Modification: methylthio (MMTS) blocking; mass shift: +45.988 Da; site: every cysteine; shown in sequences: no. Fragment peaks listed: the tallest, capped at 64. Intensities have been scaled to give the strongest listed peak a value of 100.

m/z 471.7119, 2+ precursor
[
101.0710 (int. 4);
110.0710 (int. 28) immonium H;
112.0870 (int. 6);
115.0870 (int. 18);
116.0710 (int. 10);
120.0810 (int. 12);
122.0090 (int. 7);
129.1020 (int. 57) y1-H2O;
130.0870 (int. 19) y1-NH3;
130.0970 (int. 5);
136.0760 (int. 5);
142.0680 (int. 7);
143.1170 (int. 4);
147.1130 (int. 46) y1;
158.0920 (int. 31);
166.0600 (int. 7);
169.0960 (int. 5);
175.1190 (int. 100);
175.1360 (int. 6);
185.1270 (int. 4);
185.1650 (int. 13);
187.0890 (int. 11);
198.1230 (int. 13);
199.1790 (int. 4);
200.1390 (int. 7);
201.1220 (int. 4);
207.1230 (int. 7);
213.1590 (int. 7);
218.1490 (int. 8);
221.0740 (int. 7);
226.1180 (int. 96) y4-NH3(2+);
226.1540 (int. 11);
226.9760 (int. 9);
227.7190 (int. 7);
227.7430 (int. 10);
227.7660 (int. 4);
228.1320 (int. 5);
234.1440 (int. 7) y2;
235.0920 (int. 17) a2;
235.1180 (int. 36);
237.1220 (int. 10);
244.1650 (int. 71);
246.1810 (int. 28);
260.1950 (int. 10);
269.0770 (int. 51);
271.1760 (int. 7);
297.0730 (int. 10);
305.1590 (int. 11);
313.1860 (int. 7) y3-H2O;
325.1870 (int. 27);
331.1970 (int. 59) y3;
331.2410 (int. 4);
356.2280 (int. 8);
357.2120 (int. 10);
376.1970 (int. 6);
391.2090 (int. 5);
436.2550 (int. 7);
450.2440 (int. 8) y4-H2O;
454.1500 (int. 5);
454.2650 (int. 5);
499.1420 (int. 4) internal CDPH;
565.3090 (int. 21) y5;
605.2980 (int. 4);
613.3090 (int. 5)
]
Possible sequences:
1. LCDPHPSK [98%]
Mods: only the fixed ones
Formula: C39H63N11O12S2
Precursor error: -0.7 ppm
Explained intensity: 35%
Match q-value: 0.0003
Source protein: Ubiquitin-protein ligase E3A (UBE3A, Q05086)
Location: 82-89
Organism: Homo sapiens
Measured neutral mass: 941.409 Da

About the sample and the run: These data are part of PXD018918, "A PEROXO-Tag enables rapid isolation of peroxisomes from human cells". In terms of species, the sample is from Homo sapiens. Proteolysis was carried out with trypsin. Instrument | Q Exactive HF-X.